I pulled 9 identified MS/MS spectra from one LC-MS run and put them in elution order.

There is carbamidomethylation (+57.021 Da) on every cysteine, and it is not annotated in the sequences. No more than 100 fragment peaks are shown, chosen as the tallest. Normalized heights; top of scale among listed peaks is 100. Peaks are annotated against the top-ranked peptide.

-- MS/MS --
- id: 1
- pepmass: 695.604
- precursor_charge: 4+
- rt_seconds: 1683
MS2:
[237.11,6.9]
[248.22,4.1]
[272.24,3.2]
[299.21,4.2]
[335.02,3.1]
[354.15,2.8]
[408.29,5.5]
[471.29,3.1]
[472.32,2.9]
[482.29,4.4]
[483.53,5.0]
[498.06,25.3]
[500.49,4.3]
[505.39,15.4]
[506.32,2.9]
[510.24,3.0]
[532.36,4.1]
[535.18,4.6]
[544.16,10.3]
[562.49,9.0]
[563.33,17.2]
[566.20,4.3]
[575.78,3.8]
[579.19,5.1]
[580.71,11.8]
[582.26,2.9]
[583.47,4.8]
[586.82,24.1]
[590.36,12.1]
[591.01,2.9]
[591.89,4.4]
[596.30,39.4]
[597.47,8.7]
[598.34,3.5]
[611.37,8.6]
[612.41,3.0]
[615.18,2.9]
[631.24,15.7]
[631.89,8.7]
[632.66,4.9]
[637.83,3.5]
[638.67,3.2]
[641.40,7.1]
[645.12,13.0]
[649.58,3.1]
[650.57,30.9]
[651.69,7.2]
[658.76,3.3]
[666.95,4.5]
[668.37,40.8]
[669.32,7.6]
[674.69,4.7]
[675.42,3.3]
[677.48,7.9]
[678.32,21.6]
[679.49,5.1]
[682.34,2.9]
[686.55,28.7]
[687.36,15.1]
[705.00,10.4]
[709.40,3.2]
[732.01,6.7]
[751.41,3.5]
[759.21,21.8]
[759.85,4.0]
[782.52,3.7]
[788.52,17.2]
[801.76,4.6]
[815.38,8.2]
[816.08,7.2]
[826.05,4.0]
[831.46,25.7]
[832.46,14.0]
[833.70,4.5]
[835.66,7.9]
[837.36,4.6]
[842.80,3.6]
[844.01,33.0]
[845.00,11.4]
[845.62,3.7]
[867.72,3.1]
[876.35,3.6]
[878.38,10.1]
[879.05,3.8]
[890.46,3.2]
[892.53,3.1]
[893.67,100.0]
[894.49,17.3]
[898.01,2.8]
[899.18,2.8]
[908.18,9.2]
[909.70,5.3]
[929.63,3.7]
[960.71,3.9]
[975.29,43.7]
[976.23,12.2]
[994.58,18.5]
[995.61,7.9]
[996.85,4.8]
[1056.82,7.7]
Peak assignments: 248.22 = y2, 505.39 = y5, 668.37 = y6, 831.46 = y7, 994.58 = y8, 498.06 = y8(2+), 563.33 = b5, 815.38 = b13(2+), 544.16 = b13(3+), 844.01 = b14(2+), 893.67 = b15(2+), 596.30 = b15(3+), 975.29 = b16(2+), 650.57 = b16(3+), 705.00 = b17(3+), 759.21 = b18(3+), 408.29 = b4-H2O, 788.52 = y13-H2O(2+) or b19(3+), 506.32 = y5+i, 669.32 = y6+i, 832.46 = y7+i, 995.61 = y8+i
Putative IDs:
1) TNLPHRKPQNQWEGVYYYSGITK (very high, 99%)
Modifications: none; Monoisotopic mass: 2778.3878 Da; Matched intensity: 50%; Protein match: Pentacotripeptide-repeat region of PRORP domain-containing protein (Tb03.5L5.360, Q580V1); Residues: 19-41

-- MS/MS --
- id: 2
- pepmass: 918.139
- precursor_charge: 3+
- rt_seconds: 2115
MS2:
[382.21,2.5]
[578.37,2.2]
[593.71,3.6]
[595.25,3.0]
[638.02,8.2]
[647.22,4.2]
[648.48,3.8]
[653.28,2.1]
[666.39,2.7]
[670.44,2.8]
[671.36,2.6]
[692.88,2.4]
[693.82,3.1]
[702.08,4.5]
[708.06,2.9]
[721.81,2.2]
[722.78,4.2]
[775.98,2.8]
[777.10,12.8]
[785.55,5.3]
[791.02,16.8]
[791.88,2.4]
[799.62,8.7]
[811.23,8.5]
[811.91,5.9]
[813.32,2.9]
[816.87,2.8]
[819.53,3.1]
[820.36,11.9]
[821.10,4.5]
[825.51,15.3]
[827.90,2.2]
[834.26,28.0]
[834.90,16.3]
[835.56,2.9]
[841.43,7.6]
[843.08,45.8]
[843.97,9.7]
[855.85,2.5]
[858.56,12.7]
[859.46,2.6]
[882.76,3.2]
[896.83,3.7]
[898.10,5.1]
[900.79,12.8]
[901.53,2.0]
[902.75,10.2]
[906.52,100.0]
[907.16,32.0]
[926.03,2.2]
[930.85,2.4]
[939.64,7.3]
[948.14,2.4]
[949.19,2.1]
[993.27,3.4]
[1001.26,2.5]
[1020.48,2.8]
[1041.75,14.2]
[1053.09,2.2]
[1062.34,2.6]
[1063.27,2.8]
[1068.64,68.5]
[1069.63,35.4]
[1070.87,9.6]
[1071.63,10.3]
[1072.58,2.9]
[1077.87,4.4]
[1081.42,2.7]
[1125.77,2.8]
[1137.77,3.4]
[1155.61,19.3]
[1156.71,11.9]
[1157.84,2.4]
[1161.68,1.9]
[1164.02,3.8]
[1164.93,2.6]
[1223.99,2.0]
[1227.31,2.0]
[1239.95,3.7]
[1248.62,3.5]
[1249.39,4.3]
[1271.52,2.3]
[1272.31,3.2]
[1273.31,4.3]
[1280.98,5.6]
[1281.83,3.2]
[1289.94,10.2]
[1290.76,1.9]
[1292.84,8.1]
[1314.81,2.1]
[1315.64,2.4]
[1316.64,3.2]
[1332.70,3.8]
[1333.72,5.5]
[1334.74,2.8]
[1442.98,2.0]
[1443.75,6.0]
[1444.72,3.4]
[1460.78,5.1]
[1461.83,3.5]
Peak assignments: 648.48 = y6, 858.56 = y8, 1068.64 = y10, 1155.61 = y11, 1292.84 = y12, 811.23 = y15(2+), 1332.70 = b12, 1460.78 = b13, 799.62 = b14(2+), 843.08 = b15(2+), 948.14 = b17(2+), 1289.94 = b24(2+), 638.02 = y12-H2O(2+), 859.46 = y8+i, 1069.63 = y10+i, 1156.71 = y11+i, 1461.83 = b13+i
Putative IDs:
1) QQAVADRYSIAEQHSPLPLTTGVDR (high, 90%)
Modifications: none; Monoisotopic mass: 2751.3940 Da; Matched intensity: 33%; Protein match: Uncharacterized protein (30M24.380, Q586P5); Residues: 208-232

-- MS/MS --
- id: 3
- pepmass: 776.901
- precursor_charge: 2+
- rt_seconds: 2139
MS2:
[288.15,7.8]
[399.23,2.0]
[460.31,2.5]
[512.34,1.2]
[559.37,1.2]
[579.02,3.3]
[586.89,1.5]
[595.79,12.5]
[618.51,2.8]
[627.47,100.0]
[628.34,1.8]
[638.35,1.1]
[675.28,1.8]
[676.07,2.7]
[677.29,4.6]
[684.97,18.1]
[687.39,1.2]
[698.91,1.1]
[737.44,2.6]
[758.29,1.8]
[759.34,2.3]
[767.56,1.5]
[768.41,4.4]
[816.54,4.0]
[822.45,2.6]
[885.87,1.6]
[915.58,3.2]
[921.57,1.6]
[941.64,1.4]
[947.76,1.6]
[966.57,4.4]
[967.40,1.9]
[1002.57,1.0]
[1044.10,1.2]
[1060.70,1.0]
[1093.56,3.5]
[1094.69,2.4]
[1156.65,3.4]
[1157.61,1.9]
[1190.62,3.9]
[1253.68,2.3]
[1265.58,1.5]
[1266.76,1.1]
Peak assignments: 288.15 = y2, 460.31 = y4, 559.37 = y5, 687.39 = y6, 816.54 = y7, 915.58 = y8, 1156.65 = y11, 579.02 = y11(2+), 1253.68 = y12, 627.47 = y12(2+), 684.97 = y13(2+), 638.35 = b7, 737.44 = b8, 1093.56 = b11, 618.51 = y12-H2O(2+), 676.07 = y13-H2O(2+), 966.57 = a10, 1094.69 = b11+i, 1157.61 = y11+i
Putative IDs:
1) ALDPPGSVEQVGDLR (very high, 99%)
Modifications: none; Monoisotopic mass: 1551.7893 Da; Matched intensity: 75%

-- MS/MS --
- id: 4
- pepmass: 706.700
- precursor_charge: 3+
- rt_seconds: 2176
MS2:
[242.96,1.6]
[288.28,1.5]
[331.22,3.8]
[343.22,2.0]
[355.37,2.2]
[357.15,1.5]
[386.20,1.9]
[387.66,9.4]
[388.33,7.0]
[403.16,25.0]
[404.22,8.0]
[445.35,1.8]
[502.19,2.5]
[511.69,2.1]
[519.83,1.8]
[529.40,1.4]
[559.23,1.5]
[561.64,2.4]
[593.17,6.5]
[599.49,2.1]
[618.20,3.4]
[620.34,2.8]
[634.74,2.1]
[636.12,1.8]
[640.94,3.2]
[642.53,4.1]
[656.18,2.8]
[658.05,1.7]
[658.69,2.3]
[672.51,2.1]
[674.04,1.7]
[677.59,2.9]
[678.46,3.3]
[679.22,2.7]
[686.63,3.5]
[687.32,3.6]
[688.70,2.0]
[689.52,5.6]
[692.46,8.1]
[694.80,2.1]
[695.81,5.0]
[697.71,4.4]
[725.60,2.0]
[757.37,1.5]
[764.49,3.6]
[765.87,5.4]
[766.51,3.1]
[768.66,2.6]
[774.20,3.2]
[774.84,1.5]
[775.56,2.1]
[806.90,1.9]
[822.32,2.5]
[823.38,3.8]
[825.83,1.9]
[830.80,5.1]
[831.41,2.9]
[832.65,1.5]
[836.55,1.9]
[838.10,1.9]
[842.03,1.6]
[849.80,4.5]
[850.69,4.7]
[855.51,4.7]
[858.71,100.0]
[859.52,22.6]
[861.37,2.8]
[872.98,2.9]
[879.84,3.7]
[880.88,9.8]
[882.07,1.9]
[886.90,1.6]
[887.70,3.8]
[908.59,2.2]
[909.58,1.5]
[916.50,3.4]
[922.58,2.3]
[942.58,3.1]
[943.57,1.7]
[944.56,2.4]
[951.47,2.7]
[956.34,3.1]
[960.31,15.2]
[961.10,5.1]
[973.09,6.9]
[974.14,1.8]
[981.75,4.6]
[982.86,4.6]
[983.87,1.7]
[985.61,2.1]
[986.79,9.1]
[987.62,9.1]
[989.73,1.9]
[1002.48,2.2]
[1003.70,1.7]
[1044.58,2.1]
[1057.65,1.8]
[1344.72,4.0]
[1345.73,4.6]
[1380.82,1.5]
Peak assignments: 331.22 = y2, 387.66 = y7(2+), 858.71 = y17(2+), 403.16 = b3, 855.51 = b8, 1002.48 = b9, 1344.72 = b13, 404.22 = b3+i
Putative IDs:
1) RMDPAVGQFLGGDASATLRR (very high, 99%)
Modifications: none; Monoisotopic mass: 2117.0800 Da; Matched intensity: 33%; Protein match: G domain-containing protein (Tb08.26A17.870, Q57XB3); Residues: 71-90

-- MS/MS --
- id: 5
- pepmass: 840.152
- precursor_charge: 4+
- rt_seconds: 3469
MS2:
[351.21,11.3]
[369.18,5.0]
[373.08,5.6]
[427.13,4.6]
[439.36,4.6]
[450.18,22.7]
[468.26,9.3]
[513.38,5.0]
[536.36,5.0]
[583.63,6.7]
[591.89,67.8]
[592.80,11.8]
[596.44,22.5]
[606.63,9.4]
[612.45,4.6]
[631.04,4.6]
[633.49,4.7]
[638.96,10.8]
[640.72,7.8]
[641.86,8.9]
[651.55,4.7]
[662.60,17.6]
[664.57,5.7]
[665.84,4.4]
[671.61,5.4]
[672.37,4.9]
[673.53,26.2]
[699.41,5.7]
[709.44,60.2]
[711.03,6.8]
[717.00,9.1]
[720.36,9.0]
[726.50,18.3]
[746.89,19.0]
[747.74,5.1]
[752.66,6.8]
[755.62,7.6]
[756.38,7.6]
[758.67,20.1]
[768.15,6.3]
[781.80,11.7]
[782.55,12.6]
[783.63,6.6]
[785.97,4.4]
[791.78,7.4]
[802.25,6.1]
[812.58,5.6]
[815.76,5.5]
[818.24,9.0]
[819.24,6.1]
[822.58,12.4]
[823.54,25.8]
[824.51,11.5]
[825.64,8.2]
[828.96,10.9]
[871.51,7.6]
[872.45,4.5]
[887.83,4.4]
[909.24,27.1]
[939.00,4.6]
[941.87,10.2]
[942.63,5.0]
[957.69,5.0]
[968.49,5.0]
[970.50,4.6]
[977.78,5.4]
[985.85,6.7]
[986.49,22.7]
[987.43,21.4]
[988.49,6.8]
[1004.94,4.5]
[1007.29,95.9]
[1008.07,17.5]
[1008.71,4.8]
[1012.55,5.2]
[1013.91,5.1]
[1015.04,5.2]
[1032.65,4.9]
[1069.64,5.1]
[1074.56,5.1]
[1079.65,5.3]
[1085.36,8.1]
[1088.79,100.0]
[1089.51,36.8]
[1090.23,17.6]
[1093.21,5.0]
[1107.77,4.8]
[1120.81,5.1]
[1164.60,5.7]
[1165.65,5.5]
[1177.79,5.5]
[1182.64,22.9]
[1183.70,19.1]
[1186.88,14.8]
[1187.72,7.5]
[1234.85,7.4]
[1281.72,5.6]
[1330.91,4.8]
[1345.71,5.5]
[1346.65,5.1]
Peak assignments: 536.36 = y4, 699.41 = y5, 871.51 = y7, 986.49 = y8, 1085.36 = y9, 1345.71 = y11, 673.53 = y11(2+), 909.24 = b16(2+), 606.63 = b16(3+), 957.69 = b17(2+), 638.96 = b17(3+), 1007.29 = b18(2+), 758.67 = b20(3+), 1186.88 = b21(2+), 941.87 = b25(3+), 968.49 = y8-H2O, 591.89 = b10(2+) or y10(2+), 726.50 = y19(3+) or b19(3+), 1088.79 = y19(2+) or b19(2+), 1182.64 = y10 or b10, 872.45 = y7+i, 1346.65 = y11+i
Putative IDs:
1) YKGELLETFTPGQHTNPVYPVDDGYDVFR (high, 90%)
Modifications: none; Monoisotopic mass: 3356.5990 Da; Matched intensity: 41%; Protein match: Large ribosomal subunit protein bL21m (Tb07.5F10.440, Q57UP4); Residues: 140-168

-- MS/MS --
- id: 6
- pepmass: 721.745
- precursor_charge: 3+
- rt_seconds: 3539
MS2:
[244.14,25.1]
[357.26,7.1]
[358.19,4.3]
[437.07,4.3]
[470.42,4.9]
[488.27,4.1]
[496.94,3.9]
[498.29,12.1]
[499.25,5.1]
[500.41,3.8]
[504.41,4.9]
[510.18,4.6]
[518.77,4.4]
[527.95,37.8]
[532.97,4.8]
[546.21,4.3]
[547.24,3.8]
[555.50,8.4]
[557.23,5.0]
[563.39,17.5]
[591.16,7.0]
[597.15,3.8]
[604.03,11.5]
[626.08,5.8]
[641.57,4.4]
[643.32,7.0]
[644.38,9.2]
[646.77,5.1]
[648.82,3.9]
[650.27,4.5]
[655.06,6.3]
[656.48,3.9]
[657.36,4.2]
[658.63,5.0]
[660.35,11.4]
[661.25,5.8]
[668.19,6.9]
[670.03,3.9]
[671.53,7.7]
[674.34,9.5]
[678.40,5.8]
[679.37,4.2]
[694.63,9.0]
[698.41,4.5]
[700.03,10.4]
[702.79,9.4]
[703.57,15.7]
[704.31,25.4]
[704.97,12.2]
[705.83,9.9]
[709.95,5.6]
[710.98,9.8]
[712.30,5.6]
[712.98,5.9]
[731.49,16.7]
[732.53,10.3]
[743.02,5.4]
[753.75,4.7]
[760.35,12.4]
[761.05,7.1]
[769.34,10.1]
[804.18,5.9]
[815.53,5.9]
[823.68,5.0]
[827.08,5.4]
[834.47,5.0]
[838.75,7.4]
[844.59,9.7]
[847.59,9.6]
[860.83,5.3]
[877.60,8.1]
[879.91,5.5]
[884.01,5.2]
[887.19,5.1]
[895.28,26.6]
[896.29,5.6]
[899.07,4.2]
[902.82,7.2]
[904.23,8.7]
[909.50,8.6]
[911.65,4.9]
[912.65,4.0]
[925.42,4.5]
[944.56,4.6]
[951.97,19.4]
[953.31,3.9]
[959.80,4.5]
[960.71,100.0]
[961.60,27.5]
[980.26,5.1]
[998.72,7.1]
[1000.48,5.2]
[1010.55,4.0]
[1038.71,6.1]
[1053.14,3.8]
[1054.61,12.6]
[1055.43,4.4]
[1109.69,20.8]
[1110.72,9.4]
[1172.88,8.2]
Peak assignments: 244.14 = y2, 357.26 = y3, 470.42 = y4, 644.38 = y6, 731.49 = y7, 844.59 = y8, 1054.61 = y10, 527.95 = y10(2+), 563.39 = y11(2+), 834.47 = b8, 1038.71 = b10, 1109.69 = b11, 555.50 = b11(2+), 604.03 = b12(2+), 660.35 = b13(2+), 760.35 = b15(2+), 847.59 = b17(2+), 904.23 = b18(2+), 960.71 = b19(2+), 895.28 = b18-H2O(2+), 732.53 = y7+i, 1055.43 = y10+i, 1110.72 = b11+i
Putative IDs:
1) LVAQGHEVGFAPLLSSSLLPK (very high, 99%)
Modifications: none; Monoisotopic mass: 2162.2099 Da; Matched intensity: 43%; Protein match: SET domain-containing protein (Tb03.27F10.660, Q57WW4); Residues: 110-130

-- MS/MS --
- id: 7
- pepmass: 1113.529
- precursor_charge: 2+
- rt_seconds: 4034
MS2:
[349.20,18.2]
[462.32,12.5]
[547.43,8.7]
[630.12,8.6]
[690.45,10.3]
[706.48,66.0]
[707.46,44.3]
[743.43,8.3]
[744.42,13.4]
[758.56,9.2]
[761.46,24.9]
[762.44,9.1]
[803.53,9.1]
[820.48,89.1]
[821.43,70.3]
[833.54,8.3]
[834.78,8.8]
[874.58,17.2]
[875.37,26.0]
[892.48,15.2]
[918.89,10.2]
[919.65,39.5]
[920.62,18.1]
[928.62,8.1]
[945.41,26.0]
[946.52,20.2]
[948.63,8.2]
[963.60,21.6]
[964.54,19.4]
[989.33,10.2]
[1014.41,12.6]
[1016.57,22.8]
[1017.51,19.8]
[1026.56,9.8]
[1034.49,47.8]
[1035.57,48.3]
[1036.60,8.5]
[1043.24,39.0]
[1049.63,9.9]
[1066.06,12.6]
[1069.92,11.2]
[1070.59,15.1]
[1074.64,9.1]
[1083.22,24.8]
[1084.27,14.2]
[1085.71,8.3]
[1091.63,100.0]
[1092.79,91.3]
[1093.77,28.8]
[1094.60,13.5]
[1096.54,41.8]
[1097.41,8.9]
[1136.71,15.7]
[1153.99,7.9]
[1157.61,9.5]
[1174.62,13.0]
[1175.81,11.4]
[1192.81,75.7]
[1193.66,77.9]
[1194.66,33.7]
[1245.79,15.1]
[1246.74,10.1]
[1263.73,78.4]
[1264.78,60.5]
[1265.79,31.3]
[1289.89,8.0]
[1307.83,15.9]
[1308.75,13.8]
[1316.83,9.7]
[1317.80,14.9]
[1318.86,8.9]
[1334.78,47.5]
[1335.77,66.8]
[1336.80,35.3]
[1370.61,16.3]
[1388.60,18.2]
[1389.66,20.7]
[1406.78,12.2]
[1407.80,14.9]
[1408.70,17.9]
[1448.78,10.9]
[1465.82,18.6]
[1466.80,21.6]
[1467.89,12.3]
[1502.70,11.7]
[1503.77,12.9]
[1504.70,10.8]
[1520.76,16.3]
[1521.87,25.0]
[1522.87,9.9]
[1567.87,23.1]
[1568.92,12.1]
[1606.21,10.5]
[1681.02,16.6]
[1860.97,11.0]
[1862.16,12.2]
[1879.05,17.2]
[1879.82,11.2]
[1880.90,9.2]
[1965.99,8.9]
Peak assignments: 349.20 = y3, 462.32 = y4, 706.48 = y6, 820.48 = y7, 919.65 = y8, 1091.63 = y10, 1192.81 = y11, 1263.73 = y12, 1334.78 = y13, 1465.82 = y14, 547.43 = b5, 761.46 = b7, 892.48 = b8, 963.60 = b9, 1406.78 = b14, 1520.76 = b15, 803.53 = y7-NH3, 1074.64 = y10-NH3, 1448.78 = y14-NH3, 743.43 = b7-H2O, 1174.62 = b12-H2O, 1502.70 = b15-H2O, 1503.77 = b15-NH3, 1860.97 = b18-NH3, 1016.57 = b10-H2O or y9-H2O, 1034.49 = b10 or y9, 762.44 = b7+i, 920.62 = y8+i, 1175.81 = b12-H2O+i, 1264.78 = y12+i, 1504.70 = b15-NH3+i, 1862.16 = b18-NH3+i
Putative IDs:
1) CLDSALTMAATGDVNPFLSSR (very high, 99%)
Modifications: only the fixed ones; Monoisotopic mass: 2225.0457 Da; Matched intensity: 40%; Protein match: RNA helicase (Tb04.2H8.840, Q583X9); Residues: 1067-1087

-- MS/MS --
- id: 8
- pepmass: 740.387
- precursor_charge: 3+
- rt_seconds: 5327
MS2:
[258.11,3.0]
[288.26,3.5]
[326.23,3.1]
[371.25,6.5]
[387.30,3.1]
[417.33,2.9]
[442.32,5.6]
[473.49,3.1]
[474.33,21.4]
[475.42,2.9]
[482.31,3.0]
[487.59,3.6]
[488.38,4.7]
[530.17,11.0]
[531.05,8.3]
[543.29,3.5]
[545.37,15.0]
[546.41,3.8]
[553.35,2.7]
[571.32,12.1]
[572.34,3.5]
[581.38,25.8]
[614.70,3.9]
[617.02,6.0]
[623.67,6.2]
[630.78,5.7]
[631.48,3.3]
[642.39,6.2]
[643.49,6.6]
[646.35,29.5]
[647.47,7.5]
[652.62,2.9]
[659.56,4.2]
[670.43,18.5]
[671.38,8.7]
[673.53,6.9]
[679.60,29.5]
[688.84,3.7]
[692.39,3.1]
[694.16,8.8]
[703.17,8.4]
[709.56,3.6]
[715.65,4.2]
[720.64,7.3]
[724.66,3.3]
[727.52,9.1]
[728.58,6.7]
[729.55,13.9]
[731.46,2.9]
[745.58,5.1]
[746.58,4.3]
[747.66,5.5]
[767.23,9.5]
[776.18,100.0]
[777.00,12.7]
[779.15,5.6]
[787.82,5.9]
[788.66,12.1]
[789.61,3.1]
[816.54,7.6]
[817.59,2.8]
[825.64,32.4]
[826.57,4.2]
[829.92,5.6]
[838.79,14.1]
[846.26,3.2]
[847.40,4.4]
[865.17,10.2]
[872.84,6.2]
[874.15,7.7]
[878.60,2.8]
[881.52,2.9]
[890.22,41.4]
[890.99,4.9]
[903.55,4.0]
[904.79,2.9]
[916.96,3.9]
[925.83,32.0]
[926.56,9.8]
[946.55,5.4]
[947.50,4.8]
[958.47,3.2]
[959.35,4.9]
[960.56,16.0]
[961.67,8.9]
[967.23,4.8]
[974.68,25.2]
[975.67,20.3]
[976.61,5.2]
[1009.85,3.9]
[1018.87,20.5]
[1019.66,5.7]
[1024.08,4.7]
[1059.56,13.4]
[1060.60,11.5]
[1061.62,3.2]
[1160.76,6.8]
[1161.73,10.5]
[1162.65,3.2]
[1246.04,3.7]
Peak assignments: 417.33 = y3, 643.49 = y5, 974.68 = y8, 1160.76 = y9, 847.40 = b8, 946.55 = b9, 1059.56 = b10, 530.17 = y4 or b10(2+), 1060.60 = b10+i
Putative IDs:
1) QFGNEAAEVIWPYALLLER (high, 90%)
Modifications: none; Monoisotopic mass: 2218.1423 Da; Matched intensity: 9%; Protein match: Uncharacterized protein (Tb10.6k15.3290, Q38AM5); Residues: 99-117

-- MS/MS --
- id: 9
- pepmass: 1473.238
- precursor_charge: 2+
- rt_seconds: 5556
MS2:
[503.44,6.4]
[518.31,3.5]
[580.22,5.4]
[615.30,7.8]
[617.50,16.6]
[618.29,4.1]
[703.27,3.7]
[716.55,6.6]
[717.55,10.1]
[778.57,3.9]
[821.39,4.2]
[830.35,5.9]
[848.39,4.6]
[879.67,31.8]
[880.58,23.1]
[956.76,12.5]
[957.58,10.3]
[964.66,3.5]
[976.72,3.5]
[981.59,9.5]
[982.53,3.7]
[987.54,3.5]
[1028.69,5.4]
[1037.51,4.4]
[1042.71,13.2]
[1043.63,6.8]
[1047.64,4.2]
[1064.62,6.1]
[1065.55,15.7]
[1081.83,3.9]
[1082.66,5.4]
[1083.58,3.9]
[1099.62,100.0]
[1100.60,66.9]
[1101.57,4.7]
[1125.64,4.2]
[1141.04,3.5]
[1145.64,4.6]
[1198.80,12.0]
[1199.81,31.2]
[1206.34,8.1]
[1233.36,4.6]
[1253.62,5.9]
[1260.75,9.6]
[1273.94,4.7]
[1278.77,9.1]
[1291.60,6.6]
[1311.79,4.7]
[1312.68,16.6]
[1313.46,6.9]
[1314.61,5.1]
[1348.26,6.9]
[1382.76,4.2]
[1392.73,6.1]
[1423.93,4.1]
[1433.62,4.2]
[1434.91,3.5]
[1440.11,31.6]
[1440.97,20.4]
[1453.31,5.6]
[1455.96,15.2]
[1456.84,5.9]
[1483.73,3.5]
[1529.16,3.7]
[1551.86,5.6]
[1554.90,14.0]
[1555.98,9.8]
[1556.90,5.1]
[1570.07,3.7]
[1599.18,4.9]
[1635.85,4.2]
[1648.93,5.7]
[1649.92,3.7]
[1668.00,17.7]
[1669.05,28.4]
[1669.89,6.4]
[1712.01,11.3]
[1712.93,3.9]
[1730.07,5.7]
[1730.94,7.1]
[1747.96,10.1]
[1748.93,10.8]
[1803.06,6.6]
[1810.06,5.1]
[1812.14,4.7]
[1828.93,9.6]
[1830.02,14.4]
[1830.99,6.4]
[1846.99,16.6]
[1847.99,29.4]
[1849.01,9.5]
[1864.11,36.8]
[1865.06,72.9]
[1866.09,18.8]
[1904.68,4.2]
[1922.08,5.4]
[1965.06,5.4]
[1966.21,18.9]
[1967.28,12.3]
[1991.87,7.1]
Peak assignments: 503.44 = y4, 617.50 = y5, 716.55 = y6, 879.67 = y7, 1042.71 = y8, 1099.62 = y9, 1198.80 = y10, 1311.79 = y11, 1440.11 = y12, 1554.90 = y13, 1668.00 = y14, 1864.11 = y16, 981.59 = b10, 1278.77 = b13, 1747.96 = b17, 1846.99 = b18, 518.31 = b5-H2O, 1064.62 = b11-H2O, 1065.55 = b11-NH3, 1260.75 = b13-H2O, 1730.07 = b17-H2O, 1730.94 = b17-NH3, 1828.93 = b18-H2O, 1830.02 = b18-NH3, 880.58 = y7+i, 982.53 = b10+i, 1043.63 = y8+i, 1100.60 = y9+i, 1440.97 = y12+i, 1555.98 = y13+i, 1748.93 = b17+i, 1830.99 = b18-NH3+i
Putative IDs:
1) DYSVASGSVDTPVLDQLVGYYVNIQSR (high, 90%)
Modifications: none; Monoisotopic mass: 2944.4454 Da; Matched intensity: 50%; Protein match: AMP-dependent synthetase/ligase domain-containing protein (Tb06.4M18.120, Q584V5); Residues: 47-73

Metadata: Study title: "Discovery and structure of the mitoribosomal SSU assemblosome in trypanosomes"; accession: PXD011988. The sample originates from Trypanosoma brucei brucei TREU927. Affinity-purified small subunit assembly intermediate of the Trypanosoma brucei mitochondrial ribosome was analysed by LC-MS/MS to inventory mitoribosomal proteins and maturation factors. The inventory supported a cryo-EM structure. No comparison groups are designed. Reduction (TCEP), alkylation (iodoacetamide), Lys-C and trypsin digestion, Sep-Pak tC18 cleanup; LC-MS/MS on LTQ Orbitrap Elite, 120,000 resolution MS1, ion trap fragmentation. Experimental condition: strain: TREU927; material: affinity-purified mitoribosomal small subunit assembly intermediate. The proteins underwent trypsin digestion. Spectra were acquired on LTQ Orbitrap Elite. Fragment tolerance: 0.5 m/z.